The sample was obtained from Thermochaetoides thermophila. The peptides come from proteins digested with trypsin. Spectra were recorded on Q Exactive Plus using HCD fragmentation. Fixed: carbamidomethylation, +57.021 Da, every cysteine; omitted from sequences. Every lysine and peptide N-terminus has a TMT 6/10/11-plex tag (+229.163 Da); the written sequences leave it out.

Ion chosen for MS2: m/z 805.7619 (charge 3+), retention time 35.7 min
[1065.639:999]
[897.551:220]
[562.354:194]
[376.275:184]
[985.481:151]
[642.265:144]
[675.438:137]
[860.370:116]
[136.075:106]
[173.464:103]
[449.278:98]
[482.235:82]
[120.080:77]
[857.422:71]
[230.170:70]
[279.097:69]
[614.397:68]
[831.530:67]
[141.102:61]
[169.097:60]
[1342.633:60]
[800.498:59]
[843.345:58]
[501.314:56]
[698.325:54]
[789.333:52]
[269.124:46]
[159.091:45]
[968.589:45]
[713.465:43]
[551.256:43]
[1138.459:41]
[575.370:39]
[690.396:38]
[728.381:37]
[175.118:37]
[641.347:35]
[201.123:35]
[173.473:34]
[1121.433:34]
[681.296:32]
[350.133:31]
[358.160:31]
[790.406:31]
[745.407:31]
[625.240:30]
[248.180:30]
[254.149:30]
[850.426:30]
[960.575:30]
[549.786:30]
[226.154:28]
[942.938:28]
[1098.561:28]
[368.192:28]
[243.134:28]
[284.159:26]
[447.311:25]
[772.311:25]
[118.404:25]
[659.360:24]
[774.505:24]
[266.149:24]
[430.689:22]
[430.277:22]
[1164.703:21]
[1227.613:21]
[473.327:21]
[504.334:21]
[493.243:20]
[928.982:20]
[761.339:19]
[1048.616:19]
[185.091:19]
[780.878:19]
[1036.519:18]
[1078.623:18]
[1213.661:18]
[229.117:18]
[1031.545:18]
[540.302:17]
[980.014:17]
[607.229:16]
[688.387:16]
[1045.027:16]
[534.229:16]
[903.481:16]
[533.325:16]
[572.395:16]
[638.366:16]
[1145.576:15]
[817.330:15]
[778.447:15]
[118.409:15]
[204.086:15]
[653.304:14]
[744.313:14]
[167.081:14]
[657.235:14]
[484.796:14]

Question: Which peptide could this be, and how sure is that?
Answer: YFTSEQLEDLEGVLWK (0.99)

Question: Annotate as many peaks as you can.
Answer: immonium F 120.08, immonium Y 136.08, immonium W 159.09, cleaved tag 230.17, int. LED 358.16, y1 376.28, b2 540.30, y2 562.35, b3 641.35, y9++ 659.36, y3 675.44, b4 728.38, y4 774.51, y5 831.53, b5 857.42, y6 960.58, b6 985.48, b7 1098.56, b8 1227.61, b9 1342.63